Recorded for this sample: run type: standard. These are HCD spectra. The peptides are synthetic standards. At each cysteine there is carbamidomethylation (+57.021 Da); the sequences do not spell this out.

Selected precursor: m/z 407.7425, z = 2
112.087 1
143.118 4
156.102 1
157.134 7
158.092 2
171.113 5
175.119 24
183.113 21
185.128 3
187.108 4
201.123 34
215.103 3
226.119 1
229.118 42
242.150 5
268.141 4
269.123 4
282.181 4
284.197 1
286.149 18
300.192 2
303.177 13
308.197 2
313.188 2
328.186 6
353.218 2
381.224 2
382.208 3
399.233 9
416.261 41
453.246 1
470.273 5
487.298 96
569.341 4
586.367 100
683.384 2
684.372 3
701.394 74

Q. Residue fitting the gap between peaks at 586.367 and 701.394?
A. Spacing 115.027 -> aspartate (D), residue mass 115.027.

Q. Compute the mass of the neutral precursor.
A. Mass (neutral) 813.470 Da, computed as (m/z − 1.00728) × 2.

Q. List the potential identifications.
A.
  LDVALQR, near certain

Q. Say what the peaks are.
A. y5 (586.37), y4 (487.30), y6 (701.39), b2 (229.12), y3 (416.26), a2 (201.12), y1 (175.12), y2-NH3 (286.15), y2 (303.18), parent-NH3^2 (399.23), internal AL-CO (157.13), b3 (328.19), y4-NH3 (470.27), internal VA (171.11), internal LQ (242.15), internal VA-CO (143.12), internal DV-CO (187.11), y5-NH3 (569.34), internal DV (215.10), y6-NH3 (684.37), internal AL (185.13), y1-NH3 (158.09), y6-H2O (683.38), internal ALQ (313.19), a3 (300.19), internal VAL (284.20), immonium R-NH3 (112.09)

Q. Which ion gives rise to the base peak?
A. It is y5 at m/z 586.367: the last 5 residues (VALQR), charge 1+.